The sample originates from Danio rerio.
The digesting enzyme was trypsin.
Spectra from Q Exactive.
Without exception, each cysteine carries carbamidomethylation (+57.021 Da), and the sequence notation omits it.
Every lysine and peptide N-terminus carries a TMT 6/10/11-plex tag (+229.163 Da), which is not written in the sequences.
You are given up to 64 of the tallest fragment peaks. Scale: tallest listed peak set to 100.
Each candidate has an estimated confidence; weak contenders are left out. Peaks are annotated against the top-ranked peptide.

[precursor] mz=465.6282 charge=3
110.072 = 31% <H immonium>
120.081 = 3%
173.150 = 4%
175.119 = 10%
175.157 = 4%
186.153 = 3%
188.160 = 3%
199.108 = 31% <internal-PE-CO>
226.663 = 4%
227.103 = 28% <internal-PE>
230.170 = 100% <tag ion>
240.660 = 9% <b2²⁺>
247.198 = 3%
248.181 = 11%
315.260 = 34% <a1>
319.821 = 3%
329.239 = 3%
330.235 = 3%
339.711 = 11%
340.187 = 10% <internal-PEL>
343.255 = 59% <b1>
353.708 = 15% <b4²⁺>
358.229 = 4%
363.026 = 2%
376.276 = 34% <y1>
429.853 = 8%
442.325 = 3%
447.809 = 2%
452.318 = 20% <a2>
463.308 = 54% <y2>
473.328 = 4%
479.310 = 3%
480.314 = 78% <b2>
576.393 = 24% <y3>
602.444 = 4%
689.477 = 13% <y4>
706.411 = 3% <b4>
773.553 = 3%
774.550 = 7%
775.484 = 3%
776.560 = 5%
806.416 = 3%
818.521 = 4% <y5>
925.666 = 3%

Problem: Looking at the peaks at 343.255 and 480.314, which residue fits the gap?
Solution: A residue mass of 137.059, that of histidine (H), matches the observed gap of 137.059.

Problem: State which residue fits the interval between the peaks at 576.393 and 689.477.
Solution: The residue mass of leucine or isoleucine (L/I) is 113.084, which matches the gap of 113.084.

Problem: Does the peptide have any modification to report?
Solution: Modifications to report: none.

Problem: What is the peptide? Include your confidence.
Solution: IHPELLSK
Chance of being right: 99%

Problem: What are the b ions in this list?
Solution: b1, b2 and b4.

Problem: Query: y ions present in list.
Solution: y1, y2, y3, y4 and y5.

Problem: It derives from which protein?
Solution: Core histone macro-H2A.2 isoform X1 (macroh2a2, A0AC58H129), residues 109 to 116.

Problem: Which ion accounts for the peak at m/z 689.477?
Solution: m/z 689.477 is labelled y4, which refers to the last 4 residues (LLSK), charge 1+.